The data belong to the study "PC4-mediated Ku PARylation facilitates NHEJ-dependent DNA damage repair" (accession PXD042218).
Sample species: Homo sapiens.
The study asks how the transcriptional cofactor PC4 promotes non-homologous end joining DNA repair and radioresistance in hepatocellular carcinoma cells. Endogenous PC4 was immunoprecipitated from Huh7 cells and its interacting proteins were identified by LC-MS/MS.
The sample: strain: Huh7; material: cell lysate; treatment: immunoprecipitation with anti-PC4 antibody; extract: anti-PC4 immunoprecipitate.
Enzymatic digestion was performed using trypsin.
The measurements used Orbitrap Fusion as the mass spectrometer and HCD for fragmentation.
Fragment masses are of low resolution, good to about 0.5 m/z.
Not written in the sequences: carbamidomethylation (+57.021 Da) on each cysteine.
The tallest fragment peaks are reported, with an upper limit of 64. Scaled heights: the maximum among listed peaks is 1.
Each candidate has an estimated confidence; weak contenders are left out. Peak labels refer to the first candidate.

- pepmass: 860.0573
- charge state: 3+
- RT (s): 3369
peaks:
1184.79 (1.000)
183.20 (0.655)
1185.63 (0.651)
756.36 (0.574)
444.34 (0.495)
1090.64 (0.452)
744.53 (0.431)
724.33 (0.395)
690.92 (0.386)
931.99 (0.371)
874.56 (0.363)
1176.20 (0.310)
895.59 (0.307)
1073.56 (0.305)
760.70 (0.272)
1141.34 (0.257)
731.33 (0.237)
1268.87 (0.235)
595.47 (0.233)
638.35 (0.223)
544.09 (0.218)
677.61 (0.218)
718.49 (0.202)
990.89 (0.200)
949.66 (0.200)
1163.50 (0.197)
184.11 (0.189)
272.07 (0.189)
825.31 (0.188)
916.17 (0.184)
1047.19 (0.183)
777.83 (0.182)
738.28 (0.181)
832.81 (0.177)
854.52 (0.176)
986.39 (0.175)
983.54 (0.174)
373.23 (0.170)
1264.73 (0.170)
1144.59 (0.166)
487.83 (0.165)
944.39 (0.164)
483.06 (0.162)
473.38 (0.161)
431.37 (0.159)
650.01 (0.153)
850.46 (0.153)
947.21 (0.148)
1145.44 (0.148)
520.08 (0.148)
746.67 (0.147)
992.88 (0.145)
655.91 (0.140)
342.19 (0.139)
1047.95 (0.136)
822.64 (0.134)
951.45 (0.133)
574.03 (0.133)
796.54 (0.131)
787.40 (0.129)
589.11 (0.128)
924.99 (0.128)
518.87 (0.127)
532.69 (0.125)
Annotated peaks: 272.07 (y_2); 373.23 (y_3); 444.34 (y_4); 744.53 (y_7); 944.39 (y_9); 1073.56 (y_10); 1144.59 (y_11); 895.59 (y_16²⁺); 1047.19 (y_19²⁺); 1090.64 (y_20²⁺); 1141.34 (y_21²⁺); 1184.79 (y_22²⁺); 183.20 (a_2); 1145.44 (y_11 isotope)
Suggested sequence: PISTSESSEEEEEAEAETAKATPR
P(correct): 99%
Next best: none in contention
Modified residues: none
Formula: C104H168N28O48
Calculated monoisotopic mass: 2577.1566 Da
Error: -2.5 ppm
Species: Homo sapiens
Cleavage: one end was not made by the enzyme
Order taken from the database: P1-I2, E6-S8, A16-E17, T18-K20, P23-R24